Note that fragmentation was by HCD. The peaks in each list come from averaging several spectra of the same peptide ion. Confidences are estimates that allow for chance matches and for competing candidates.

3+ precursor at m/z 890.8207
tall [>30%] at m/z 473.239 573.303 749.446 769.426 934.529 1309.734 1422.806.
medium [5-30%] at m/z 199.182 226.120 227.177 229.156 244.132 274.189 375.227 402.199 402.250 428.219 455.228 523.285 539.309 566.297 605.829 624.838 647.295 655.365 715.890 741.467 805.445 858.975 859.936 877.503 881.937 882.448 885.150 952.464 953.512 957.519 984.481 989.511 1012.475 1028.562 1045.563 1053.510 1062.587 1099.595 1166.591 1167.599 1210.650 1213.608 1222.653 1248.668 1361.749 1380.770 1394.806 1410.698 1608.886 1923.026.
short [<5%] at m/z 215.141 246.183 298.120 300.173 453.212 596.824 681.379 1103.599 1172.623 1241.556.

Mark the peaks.
274.189 y2, 402.250 y3, 539.309 y4, 749.446 y6, 375.227 y6(2+), 877.503 y7, 934.529 y8, 1062.587 y9, 1248.668 y10, 624.838 y10(2+), 1361.749 y11, 681.379 y11(2+), 1222.653 y22(2+), 227.177 b2, 741.467 b7, 1210.650 b12, 605.829 b12(2+), 655.365 b13(2+), 1422.806 b14, 1608.886 b15, 1045.563 y9-NH3, 523.285 y9-NH3(2+), 596.824 b12-H2O(2+), 199.182 a2, 1394.806 a14, 885.150 precursor-NH3(3+), 215.141 internal LT, 226.120 internal QP, 300.173 internal LW

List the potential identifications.
LLTGLSRPDAGEVLWQGQPLHQVR, 0.99